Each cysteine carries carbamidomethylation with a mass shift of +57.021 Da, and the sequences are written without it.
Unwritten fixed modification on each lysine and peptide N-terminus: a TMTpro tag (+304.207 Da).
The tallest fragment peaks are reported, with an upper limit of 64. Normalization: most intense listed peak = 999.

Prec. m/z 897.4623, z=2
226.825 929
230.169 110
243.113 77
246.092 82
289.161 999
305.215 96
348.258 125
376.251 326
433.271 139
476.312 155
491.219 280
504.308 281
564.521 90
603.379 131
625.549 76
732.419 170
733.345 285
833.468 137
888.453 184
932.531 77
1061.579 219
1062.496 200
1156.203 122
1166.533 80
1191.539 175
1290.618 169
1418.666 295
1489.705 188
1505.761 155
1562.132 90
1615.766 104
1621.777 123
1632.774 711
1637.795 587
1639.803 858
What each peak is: 289.16 -> y2, 491.22 -> y4, 733.35 -> y6, 1062.50 -> y9, 1191.54 -> y10, 1290.62 -> y11, 1418.67 -> y13, 376.25 -> b1, 433.27 -> b2, 504.31 -> b3, 603.38 -> b4, 732.42 -> b5, 833.47 -> b6, 932.53 -> b7, 1061.58 -> b8, 1505.76 -> b12, 348.26 -> a1, 476.31 -> a3, 888.45 -> parent-H2O++, 305.22 -> intact tag
First choice: AGAVETVELESDNR (confidence 0.99)
Modified residues: only the fixed ones
Formula: C68[13C]7H125N19[15N]2O29
Calculated mass: 1792.9128 Da
Precursor error: -1.5 ppm
Bonds covered: 10 of 13
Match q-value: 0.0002
From protein: ABC-type multidrug transport system substrate-binding protein (Bd1770, Q6MM72)
Position in protein: 67-80
Organism: Bdellovibrio bacteriovorus
Residues whose order the peaks leave open: L9-E10, S11-D12, N13-R14

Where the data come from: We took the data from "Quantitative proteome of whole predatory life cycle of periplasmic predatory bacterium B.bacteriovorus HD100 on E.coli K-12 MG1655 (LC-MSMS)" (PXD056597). Species: Bdellovibrio bacteriovorus HD100. Experimental condition: strain: HD100 and K-12 MG1655; material: cell pellet; genotype: wild type; medium: Ca/HEPES buffer. Digestion protease: trypsin. For these measurements the instrument was Orbitrap Fusion Lumos.